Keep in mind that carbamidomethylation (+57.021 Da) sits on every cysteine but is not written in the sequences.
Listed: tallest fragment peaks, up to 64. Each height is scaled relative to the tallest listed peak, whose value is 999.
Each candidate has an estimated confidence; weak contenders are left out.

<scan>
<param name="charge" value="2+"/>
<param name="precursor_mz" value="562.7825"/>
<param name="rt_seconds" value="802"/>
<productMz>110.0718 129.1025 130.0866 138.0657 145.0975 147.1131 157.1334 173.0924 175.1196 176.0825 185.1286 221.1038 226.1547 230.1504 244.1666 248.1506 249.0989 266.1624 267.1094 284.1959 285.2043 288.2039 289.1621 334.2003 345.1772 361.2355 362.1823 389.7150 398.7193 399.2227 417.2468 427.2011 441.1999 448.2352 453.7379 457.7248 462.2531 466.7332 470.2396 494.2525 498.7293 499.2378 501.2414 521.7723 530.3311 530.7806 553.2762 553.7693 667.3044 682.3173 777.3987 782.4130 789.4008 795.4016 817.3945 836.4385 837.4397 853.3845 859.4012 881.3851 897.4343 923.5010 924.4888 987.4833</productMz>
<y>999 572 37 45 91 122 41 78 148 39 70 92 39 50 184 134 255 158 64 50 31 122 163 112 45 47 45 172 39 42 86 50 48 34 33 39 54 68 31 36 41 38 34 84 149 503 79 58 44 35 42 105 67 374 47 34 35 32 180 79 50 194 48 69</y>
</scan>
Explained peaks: 147.1131 is y1, 244.1666 is y2, 859.4012 is y7, 987.4833 is y8, 494.2525 is y8++, 266.1624 is b2, 881.3851 is b7, 441.1999 is b7++, 129.1025 is y1-H2O, 130.0866 is y1-NH3, 226.1547 is y2-H2O, 682.3173 is y6-CH4SO, 795.4016 is y7-CH4SO, 923.5010 is y8-CH4SO, 462.2531 is y8-CH4SO++, 248.1506 is b2-H2O, 361.2355 is b3-H2O, 817.3945 is b7-CH4SO, 530.7806 is precursor-CH4SO++, 553.7693 is precursor-H2O++, 110.0718 is immonium H
Rank 1: HKLEM(ox)GFPK + a sodium ion in place of a proton (+21.982 Da) (site open)
Posterior probability: 90%
Runners-up: none close
Neutral mass: 1123.550 Da

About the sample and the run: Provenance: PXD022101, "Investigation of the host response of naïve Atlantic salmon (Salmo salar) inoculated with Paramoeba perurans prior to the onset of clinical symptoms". In terms of species, the sample is from Salmo salar. Recorded for this sample: material: blood serum. The enzyme used for digestion was trypsin. Tandem mass spectra were obtained on Q Exactive by means of HCD fragmentation.